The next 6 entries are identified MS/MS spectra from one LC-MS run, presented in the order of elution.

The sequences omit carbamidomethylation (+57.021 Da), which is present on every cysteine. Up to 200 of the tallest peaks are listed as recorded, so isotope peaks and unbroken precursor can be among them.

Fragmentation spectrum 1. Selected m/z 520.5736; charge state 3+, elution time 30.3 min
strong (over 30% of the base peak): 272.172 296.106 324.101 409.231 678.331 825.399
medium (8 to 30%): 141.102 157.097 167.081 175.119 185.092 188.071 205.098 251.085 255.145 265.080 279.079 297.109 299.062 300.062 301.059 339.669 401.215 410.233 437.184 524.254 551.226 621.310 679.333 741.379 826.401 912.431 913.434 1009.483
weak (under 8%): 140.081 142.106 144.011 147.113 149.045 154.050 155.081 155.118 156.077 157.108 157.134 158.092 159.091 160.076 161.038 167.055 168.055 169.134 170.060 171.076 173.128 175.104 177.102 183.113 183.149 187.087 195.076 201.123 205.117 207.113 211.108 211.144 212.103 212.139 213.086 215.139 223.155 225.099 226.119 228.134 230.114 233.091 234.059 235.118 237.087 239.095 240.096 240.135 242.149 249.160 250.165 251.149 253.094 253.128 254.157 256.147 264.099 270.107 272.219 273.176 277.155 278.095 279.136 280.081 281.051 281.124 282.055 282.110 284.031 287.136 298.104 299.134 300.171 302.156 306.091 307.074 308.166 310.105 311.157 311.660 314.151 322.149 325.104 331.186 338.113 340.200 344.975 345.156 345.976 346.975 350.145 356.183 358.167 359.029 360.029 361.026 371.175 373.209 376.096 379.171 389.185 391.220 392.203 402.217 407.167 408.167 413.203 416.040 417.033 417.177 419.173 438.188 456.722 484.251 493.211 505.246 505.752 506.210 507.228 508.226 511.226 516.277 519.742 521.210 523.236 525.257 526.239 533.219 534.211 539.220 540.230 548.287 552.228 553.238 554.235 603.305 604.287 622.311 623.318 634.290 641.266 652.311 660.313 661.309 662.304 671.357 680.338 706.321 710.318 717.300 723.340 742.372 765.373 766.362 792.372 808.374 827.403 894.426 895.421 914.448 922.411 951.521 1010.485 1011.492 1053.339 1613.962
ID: CYLNPSFGPDHPR, probability 99%
Mods: only the fixed ones
Theoretical neutral mass: 1558.6987 Da
Neutral mass: 1558.699 Da
Identified fragments:
| m/z | ion |
|---|---|
| 155.081 | int. GP |
| 157.097 | int. PS-CO |
| 157.108 | y1-H2O |
| 158.092 | y1-NH3 |
| 167.081 | int. PS-H2O |
| 175.119 | y1 |
| 177.102 | int. FG-CO |
| 185.092 | int. PS |
| 205.098 | int. FG |
| 205.117 | y3(2+) |
| 212.103 | int. NP |
| 213.086 | int. PD |
| 225.099 | int. DH-CO |
| 228.134 | int. LN |
| 235.118 | int. HP |
| 249.160 | int. YL-CO |
| 250.165 | int. YL-CO 13C |
| 253.094 | int. DH |
| 255.145 | y2-NH3 |
| 256.147 | y2-NH3 13C |
| 270.107 | int. GPD |
| 272.172 | y2 |
| 273.176 | y2 13C |
| 277.155 | int. YL |
| 281.124 | int. NPS-H2O |
| 296.106 | a2 |
| 297.109 | a2 13C |
| 299.134 | int. NPS |
| 302.156 | y5-H2O(2+) |
| 306.091 | b2-H2O |
| 311.157 | y5(2+) |
| 311.660 | y5(2+) 13C |
| 324.101 | b2 |
| 325.104 | b2 13C |
| 339.669 | y6(2+) |
| 350.145 | int. PDH |
| 389.185 | int. PSFG |
| 391.220 | y3-H2O |
| 392.203 | y3-NH3 |
| 407.167 | int. GPDH |
| 408.167 | int. GPDH 13C |
| 409.231 | y3 |
| 410.233 | y3 13C |
| 413.203 | y7(2+) |
| 417.177 | int. FGPD |
| 419.173 | b3-H2O |
| 437.184 | b3 |
| 438.188 | b3 13C |
| 456.722 | y8(2+) |
| 505.246 | y9(2+) |
| 505.752 | y9(2+) 13C |
| 507.228 | y4-NH3 |
| 523.236 | a4 |
| 524.254 | y4 |
| 525.257 | y4 13C |
| 533.219 | b4-H2O |
| 551.226 | b4 |
| 552.228 | b4 13C |
| 603.305 | y5-H2O |
| 604.287 | y5-NH3 |
| 621.310 | y5 |
| 622.311 | y5 13C |
| 623.318 | y5 13C2 |
| 661.309 | y6-NH3 |
| 678.331 | y6 |
| 679.333 | y6 13C |
| 680.338 | y6 13C2 |
| 717.300 | b6-H2O |
| 808.374 | y7-NH3 |
| 825.399 | y7 |
| 826.401 | y7 13C |
| 827.403 | y7 13C2 |
| 894.426 | y8-H2O |
| 912.431 | y8 |
| 913.434 | y8 13C |
| 1009.483 | y9 |
| 1010.485 | y9 13C |
| 1011.492 | y9 13C2 |

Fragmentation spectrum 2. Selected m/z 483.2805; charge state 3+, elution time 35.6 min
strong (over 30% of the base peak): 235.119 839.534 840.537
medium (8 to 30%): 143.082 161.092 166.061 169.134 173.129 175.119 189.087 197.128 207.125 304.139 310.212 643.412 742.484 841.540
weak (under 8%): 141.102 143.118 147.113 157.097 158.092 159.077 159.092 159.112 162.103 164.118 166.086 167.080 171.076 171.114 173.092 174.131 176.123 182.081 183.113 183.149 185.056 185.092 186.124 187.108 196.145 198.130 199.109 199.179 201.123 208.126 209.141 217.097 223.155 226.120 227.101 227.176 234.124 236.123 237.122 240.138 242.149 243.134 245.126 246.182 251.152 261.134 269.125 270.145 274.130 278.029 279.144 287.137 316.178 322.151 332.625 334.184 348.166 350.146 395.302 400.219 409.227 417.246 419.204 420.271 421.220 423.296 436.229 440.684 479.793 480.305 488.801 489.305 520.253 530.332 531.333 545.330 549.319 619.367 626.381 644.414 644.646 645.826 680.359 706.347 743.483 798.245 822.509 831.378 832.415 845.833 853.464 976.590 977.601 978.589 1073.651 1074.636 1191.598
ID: STVSPHPVLILER, probability 99%
Mods: none
Theoretical neutral mass: 1446.8195 Da
Neutral mass: 1446.820 Da
Identified fragments:
| m/z | ion |
|---|---|
| 157.097 | int. SP-CO |
| 158.092 | y1-NH3 |
| 159.112 | int. VS-CO |
| 161.092 | a2 |
| 167.080 | int. SP-H2O |
| 169.134 | int. PV-CO |
| 171.076 | b2-H2O |
| 173.129 | int. TV-CO |
| 174.131 | int. TV-CO 13C |
| 175.119 | y1 |
| 176.123 | y1 13C |
| 183.113 | int. TV-H2O |
| 185.092 | int. SP |
| 187.108 | int. VS |
| 189.087 | b2 |
| 197.128 | int. PV |
| 198.130 | int. PV 13C |
| 199.179 | int. LI-CO |
| 201.123 | int. TV |
| 207.125 | int. PH-CO |
| 208.126 | int. PH-CO 13C |
| 227.176 | int. LI |
| 235.119 | int. PH |
| 236.123 | int. PH 13C |
| 243.134 | int. LE |
| 270.145 | b3-H2O |
| 287.137 | y2-NH3 |
| 304.139 | int. SPH-H2O |
| 310.212 | int. PVL |
| 322.151 | int. SPH |
| 400.219 | y3-NH3 |
| 417.246 | y3 |
| 419.204 | int. SPHP |
| 420.271 | y7(2+) |
| 421.220 | int. VSPH |
| 423.296 | int. PVLI |
| 479.793 | y8-H2O(2+) |
| 488.801 | y8(2+) |
| 489.305 | y8(2+) 13C |
| 530.332 | y4 |
| 531.333 | y4 13C |
| 626.381 | y5-NH3 |
| 643.412 | y5 |
| 644.414 | y5 13C |
| 706.347 | b7 |
| 742.484 | y6 |
| 743.483 | y6 13C |
| 822.509 | y7-NH3 |
| 839.534 | y7 |
| 840.537 | y7 13C |
| 841.540 | y7 13C2 |
| 976.590 | y8 |
| 977.601 | y8 13C |
| 1073.651 | y9 |

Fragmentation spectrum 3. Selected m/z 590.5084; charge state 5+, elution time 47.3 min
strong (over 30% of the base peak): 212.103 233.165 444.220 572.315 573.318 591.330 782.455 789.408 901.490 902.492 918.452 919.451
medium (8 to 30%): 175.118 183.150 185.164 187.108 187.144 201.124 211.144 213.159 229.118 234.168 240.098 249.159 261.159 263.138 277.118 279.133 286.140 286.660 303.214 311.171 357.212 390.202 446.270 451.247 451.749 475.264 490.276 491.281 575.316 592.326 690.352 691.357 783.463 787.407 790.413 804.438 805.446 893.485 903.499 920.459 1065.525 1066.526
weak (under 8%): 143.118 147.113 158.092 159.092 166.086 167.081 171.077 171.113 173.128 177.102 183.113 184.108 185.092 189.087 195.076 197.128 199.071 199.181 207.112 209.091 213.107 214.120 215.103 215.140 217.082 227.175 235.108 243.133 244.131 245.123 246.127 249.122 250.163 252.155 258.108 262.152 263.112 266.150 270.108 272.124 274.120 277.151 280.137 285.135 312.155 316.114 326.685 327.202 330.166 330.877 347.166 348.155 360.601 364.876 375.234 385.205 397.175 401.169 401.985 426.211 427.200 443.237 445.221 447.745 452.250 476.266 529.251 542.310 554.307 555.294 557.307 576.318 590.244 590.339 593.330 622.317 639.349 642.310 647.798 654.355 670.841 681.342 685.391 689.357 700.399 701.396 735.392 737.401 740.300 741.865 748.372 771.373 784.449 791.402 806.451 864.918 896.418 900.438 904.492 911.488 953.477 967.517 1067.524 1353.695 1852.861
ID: IGDVEQESEEHKLVLDTLEPLPGDRK isolated at M+2, probability 90%
Mods: none
Theoretical neutral mass: 2945.4982 Da
Neutral mass: 2947.506 Da (M+2 peak)
Identified fragments:
| m/z | ion |
|---|---|
| 143.118 | a2 |
| 147.113 | y1 |
| 159.092 | y4(3+) |
| 171.113 | b2 |
| 270.108 | int. PGD |
| 272.124 | int. GDV |
| 286.140 | b3 |
| 286.660 | y5(2+) |
| 303.214 | y2 |
| 312.155 | int. LDT-H2O |
| 330.166 | int. LDT |
| 357.212 | a4 |
| 385.205 | b4 |
| 401.169 | int. GDVE |
| 426.211 | int. PGDR |
| 447.745 | y8-NH3(2+) |
| 475.264 | y4 |
| 476.266 | y4 13C |
| 554.307 | y5-H2O |
| 555.294 | y5-NH3 |
| 572.315 | y5 |
| 573.318 | y5 13C |
| 642.310 | b6 |
| 685.391 | y6 |
| 782.455 | y7 |
| 783.463 | y7 13C |
| 893.485 | y8-H2O |
| 911.488 | y8 |

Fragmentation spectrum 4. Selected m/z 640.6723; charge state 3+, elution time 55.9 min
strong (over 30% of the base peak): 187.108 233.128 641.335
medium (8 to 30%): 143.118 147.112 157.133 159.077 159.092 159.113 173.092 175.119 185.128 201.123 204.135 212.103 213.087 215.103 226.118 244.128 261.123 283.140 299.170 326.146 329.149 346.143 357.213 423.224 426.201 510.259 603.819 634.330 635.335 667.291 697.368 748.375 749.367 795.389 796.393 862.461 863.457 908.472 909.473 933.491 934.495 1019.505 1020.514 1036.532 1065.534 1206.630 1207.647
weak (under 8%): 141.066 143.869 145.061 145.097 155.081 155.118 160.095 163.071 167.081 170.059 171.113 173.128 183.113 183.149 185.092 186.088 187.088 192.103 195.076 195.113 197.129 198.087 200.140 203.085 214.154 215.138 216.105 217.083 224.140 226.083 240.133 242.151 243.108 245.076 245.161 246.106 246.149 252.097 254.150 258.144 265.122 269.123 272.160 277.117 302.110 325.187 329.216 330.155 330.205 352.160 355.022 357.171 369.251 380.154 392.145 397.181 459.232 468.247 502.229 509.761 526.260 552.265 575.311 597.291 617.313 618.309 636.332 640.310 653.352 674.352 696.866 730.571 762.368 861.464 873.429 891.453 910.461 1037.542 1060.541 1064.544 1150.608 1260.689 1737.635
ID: GGQTALSVGIQLKDEFEK, probability 99%
Mods: none
Theoretical neutral mass: 1919.0000 Da
Neutral mass: 1918.995 Da
Identified fragments:
| m/z | ion |
|---|---|
| 147.112 | y1 |
| 226.083 | b3-NH3 |
| 226.118 | int. SVG-H2O |
| 243.108 | b3 |
| 244.128 | int. SVG |
| 254.150 | int. ALS-H2O |
| 258.144 | y2-H2O |
| 272.160 | int. ALS |
| 299.170 | int. GIQ |
| 326.146 | b4-H2O |
| 357.213 | int. LKD |
| 392.145 | int. DEF |
| 397.181 | b5-H2O |
| 423.224 | y3 |
| 509.761 | y8-H2O(2+) |
| 510.259 | b6-H2O |
| 552.265 | y4 |
| 575.311 | y9(2+) |
| 597.291 | b7-H2O |
| 603.819 | y10(2+) |
| 653.352 | y11(2+) |
| 667.291 | y5 |
| 696.866 | y12(2+) |
| 697.368 | y12(2+) 13C |
| 795.389 | y6 |
| 796.393 | y6 13C |
| 891.453 | y7-NH3 |
| 908.472 | y7 |
| 909.473 | y7 13C |
| 1019.505 | y8-NH3 |
| 1020.514 | y8-NH3 13C |
| 1036.532 | y8 |
| 1037.542 | y8 13C |
| 1206.630 | y10 |

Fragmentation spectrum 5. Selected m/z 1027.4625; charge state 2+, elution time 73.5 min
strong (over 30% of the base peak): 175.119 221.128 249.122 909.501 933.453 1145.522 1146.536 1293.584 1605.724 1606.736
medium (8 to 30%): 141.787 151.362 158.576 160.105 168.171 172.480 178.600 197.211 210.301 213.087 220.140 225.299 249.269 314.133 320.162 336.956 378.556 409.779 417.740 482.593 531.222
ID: TFAEPSEFPDLCEALGDR, probability 90%
Mods: only the fixed ones
Theoretical neutral mass: 2052.9099 Da
Neutral mass: 2052.910 Da
Identified fragments:
| m/z | ion |
|---|---|
| 175.119 | y1 |
| 213.087 | int. PD |
| 221.128 | a2 |
| 249.122 | b2 |
| 314.133 | int. EPS |
| 320.162 | b3 |
| 933.453 | y8 |
| 1145.522 | y10 |
| 1146.536 | y10 13C |
| 1605.724 | y14 |
| 1606.736 | y14 13C |

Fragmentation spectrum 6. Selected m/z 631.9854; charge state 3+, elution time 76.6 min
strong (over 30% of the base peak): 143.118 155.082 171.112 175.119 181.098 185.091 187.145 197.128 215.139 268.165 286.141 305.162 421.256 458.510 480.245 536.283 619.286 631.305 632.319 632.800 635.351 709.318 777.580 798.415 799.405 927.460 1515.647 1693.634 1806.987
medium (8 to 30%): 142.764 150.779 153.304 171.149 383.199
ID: GLDPTSPGLQEYVDVFR isolated at M+1, probability 99%
Mods: none
Theoretical neutral mass: 1891.9316 Da
Neutral mass: 1892.934 Da (M+1 peak)
Identified fragments:
| m/z | ion |
|---|---|
| 143.118 | a2 |
| 155.082 | int. PG |
| 171.112 | b2 |
| 175.119 | y1 |
| 185.091 | int. SP |
| 268.165 | int. PGL |
| 286.141 | b3 |
| 305.162 | y2-NH3 |
| 421.256 | y3 |
| 536.283 | y4 |
| 635.351 | y5 |
| 798.415 | y6 |
| 927.460 | y7 |

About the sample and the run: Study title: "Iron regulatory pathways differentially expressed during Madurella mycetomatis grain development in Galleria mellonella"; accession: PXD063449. The sample is from Madurella mycetomatis. The sample: strain: MM55; material: mycelia; treatment: iron limitation; time: 7 days; medium: iron-deplete yeast nitrogen base with glucose and glutamine, pH 6.5; extract: SDS lysate, FASP tryptic digest. Enzyme: trypsin. How were the spectra acquired? On Q Exactive, using HCD.